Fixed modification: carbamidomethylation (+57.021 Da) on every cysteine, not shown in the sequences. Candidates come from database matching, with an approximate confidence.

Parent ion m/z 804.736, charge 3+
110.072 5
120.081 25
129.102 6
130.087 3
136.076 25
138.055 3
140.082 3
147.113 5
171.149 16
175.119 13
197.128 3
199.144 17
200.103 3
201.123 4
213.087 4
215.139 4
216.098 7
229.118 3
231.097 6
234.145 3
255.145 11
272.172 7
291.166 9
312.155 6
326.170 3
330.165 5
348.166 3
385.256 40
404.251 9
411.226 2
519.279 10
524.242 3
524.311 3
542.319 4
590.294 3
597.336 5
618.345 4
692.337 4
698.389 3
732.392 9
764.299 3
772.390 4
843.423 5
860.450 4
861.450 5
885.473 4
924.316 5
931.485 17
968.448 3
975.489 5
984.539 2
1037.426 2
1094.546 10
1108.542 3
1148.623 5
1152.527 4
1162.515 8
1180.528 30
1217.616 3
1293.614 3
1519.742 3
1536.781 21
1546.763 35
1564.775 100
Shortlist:
1. VVITEVTEEGNFYAQNVDLGSK [near certain, 99%]
Chemical formula: C106H166N26O38; Theoretical neutral mass: 2411.1856 Da; Matched intensity: 33%; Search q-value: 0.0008; Protein: Staphylococcal nuclease domain-containing protein 1 (LOC118268879, A0A9R0D4D9); Order not fixed by the main ion series: I3-E5, V6-F12
Fragment matches:
- 120.081: imm F
- 129.102: y1-H2O+
- 130.087: y1-NH3+
- 136.076: imm Y
- 147.113: y1+
- 171.149: a2+
- 199.144: b2+
- 234.145: y2+
- 291.166: y3+
- 312.155: TEV-H2O internal
- 330.165: TEV internal
- 404.251: y4+
- 519.279: y5+
- 524.311: b5-H2O+
- 542.319: b5+
- 618.345: y6+
- 732.392: y7+
- 843.423: y8-NH3+
- 860.450: y8+
- 931.485: y9+
- 1094.546: y10+

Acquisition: Species in the dataset: Spodoptera frugiperda and Trichoplusia ni. Cell pellets lysed by sonication in RapiGest, reduced/alkylated, TCA precipitated, LysC/trypsin digested, HLB desalted, offline high-pH RP fractionation into 10 pooled fractions; nanoLC-MS/MS DDA HCD on Orbitrap Fusion Lumos. Sample details: strain: Sf21; material: cells; extract: tryptic peptides, high pH reversed-phase prefractionated; method: MaxQuant Andromeda peak list, HCD FTMS. For digestion, trypsin was used. Where isotope peaks gave a fragment's charge, it was converted to its singly charged m/z.